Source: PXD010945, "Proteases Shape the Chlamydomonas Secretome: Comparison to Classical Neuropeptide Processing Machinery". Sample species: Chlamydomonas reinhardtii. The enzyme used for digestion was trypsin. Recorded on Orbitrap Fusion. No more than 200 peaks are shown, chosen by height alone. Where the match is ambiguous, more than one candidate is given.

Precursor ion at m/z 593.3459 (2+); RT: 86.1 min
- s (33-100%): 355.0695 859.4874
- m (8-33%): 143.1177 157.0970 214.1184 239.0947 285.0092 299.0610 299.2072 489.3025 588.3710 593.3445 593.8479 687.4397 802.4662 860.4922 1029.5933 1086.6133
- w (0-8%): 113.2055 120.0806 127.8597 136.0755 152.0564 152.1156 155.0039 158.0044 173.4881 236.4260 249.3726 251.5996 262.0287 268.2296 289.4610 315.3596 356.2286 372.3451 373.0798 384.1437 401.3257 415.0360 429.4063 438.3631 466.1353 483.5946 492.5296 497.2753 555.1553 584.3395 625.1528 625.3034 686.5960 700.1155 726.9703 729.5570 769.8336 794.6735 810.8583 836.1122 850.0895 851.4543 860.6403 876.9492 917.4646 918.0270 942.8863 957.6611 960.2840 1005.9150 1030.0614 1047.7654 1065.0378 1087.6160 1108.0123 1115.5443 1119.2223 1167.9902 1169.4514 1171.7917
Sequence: VGGLGDVVTGLAK, high
Modifications: none | Monoisotopic mass: 1184.6765 Da | Precursor mass error: +0.6 ppm | Source protein: Starch synthase, chloroplastic/amyloplastic (CHLRE_16g665800v5, O64927) | Location: 163-175 | Species: Chlamydomonas reinhardtii | Order not fixed by the main ion series: T9-K13
Peaks accounted for: 157.0970 b2, 214.1184 b3, 489.3025 y5, 584.3395 p-H2O++, 588.3710 y6, 593.3445 p++, 593.8479 p++ isotope, 687.4397 y7, 802.4662 y8, 859.4874 y9, 860.4922 y9 isotope, 1029.5933 y11, 1086.6133 y12, 1087.6160 y12 isotope